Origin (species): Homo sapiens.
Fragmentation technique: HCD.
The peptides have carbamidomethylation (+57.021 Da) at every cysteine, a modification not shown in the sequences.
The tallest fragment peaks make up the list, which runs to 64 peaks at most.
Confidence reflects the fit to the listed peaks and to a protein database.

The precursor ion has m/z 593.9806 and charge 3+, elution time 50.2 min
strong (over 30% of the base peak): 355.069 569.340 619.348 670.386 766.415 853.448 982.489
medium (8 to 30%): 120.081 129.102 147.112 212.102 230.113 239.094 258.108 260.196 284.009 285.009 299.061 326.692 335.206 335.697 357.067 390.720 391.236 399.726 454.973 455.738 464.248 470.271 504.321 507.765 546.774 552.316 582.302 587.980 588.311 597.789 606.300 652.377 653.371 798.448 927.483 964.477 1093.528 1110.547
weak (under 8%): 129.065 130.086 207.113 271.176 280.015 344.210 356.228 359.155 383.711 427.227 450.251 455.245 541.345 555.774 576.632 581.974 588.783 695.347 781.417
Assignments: y(1) (147.112), y(2) (260.196), y(3) (391.236), y(4) (504.321), y(5) (619.348), y(6) (766.415), y(6)²⁺ (383.711), y(7) (853.448), y(7)²⁺ (427.227), y(8) (982.489), y(9) (1110.547), y(9)²⁺ (555.774), y(10)²⁺ (606.300), b(3) (356.228), b(5) (470.271), b(6) (569.340), b(7) (670.386), b(7)²⁺ (335.697), b(8) (798.448), b(8)²⁺ (399.726), b(9) (927.483), b(9)²⁺ (464.248), b(10)²⁺ (507.765), b(13)²⁺ (695.347), y(1)-H2O (129.102), y(1)-NH3 (130.086), y(8)-H2O (964.477), y(9)-NH3 (1093.528), y(9)-H2O²⁺ (546.774), y(10)-NH3²⁺ (597.789), b(6)-NH3 (552.316), b(7)-H2O (652.377), b(7)-H2O²⁺ (326.692), b(8)-NH3 (781.417), b(8)-H2O²⁺ (390.720), b(9)-H2O²⁺ (455.245), b(9)-NH3²⁺ (455.738), a(6) (541.345), precursor-H2O³⁺ (587.980), internal-TQ-H2O (212.102), internal-TQ (230.113), internal-QE (258.108), internal-TQE (359.155), Imm-F (120.081), precursor-H2O³⁺ 13C (588.311)
Candidates:
1) KNLGGVTQESFDLMIK, probability 99%
PTMs: none
Chemical formula: C78H130N20O25S
Theoretical neutral mass: 1778.9237 Da
Precursor mass error: -2.1 ppm
Share of listed intensity explained: 76%
Source protein: Geminin (GMNN, O75496)
Location: 76-91
Protein's organism: Homo sapiens